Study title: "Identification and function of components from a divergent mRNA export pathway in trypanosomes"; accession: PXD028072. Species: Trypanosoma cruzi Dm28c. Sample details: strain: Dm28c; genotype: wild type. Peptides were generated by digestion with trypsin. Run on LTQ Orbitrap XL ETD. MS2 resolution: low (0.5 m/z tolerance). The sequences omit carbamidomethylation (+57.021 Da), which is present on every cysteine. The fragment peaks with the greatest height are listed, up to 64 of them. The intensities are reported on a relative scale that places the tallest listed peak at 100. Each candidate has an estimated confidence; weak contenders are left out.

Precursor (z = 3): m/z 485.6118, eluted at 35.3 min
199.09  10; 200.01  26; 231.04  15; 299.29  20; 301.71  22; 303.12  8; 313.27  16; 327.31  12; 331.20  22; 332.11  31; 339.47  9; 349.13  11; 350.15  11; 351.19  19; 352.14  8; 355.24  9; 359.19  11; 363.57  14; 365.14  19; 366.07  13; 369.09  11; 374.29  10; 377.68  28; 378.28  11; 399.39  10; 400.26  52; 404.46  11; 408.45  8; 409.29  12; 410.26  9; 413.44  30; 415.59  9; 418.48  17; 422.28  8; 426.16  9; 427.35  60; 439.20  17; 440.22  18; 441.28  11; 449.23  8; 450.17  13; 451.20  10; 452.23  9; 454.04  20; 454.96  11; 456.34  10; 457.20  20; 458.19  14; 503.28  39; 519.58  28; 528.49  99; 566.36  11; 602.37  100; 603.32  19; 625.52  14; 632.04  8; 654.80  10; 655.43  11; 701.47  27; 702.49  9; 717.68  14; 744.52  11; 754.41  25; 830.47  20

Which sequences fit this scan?
TKGLPQEVVEQVK, 0.99

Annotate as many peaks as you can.
  602.37 y5
  528.49 y9(2+)
  427.35 b8(2+)
  400.26 b4
  503.28 y4
  377.68 b7(2+)
  701.47 y6
  754.41 b7
  830.47 y7
  603.32 y5+i
  351.19 y6(2+)
  313.27 b6(2+)
  654.80 b12(2+)
  374.29 y3
  702.49 y6+i

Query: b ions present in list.
b4, b6, b7, b8 and b12.